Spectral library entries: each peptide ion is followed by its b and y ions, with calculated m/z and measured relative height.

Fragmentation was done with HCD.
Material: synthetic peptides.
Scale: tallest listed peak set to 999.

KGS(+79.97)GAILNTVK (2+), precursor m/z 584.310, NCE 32
147.113 999 y1
186.124 670 b2
246.181 473 y2
347.229 276 y3
353.122 105 b3
354.178 53 b7^2
411.199 53 b8^2
461.272 408 y4
461.723 276 b9^2
481.181 145 b5
574.356 434 y5
594.265 526 b6
687.440 289 y6
707.349 473 b7
758.477 118 y7
815.499 526 y8
821.392 460 b8
922.439 355 b9
982.497 92 y9
1021.508 79 b10
1039.518 118 y10

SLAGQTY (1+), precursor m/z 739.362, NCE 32
182.081 430 y1
201.123 999 b2
272.160 589 b3
283.129 779 y2
329.182 280 b4
411.187 90 y3
457.241 120 b5
539.246 50 y5
558.288 170 b6

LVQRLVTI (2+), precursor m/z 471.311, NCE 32
132.102 290 y1
213.160 140 b2
233.150 450 y2
249.163 40 b4^2
305.705 60 b5^2
355.240 20 b6^2
405.763 20 b7^2
497.319 270 b4
601.403 100 y5
610.404 300 b5
709.472 500 b6
729.462 999 y6
810.520 210 b7
828.530 280 y7

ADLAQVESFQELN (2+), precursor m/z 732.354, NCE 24
133.061 869 y1
246.145 470 y2
300.155 310 b3
371.193 440 b4
499.251 609 b5
503.246 170 y4
598.320 809 b6
650.314 140 y5
727.362 569 b7
737.346 280 y6
814.394 170 b8
866.389 390 y7
961.463 200 b9
965.457 370 y8
1089.521 380 b10
1093.516 180 y9
1218.564 999 b11
1331.648 150 b12